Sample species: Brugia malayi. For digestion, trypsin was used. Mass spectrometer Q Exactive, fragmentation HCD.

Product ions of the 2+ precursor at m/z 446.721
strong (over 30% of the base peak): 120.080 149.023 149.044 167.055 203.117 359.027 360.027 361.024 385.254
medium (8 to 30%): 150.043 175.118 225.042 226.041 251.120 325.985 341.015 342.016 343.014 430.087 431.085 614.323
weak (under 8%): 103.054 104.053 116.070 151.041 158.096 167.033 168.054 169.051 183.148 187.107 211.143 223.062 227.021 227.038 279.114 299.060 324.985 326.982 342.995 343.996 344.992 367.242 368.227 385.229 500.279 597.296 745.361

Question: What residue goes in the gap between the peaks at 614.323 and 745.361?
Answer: Taking the difference yields 131.038, in agreement with methionine (M), residue mass 131.040.

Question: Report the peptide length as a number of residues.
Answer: Peptide length = 7 residues.

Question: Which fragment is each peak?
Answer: 175.118 [y1], 385.254 [y3], 500.279 [y4], 614.323 [y5], 745.361 [y6], 279.114 [b2], 367.242 [y3-H2O], 368.227 [y3-NH3], 597.296 [y5-NH3], 251.120 [a2], 104.053 [immonium M], 120.080 [immonium F]

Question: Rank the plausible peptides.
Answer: FMNDPIR
Confidence in the match: 99%
Could also be: nothing close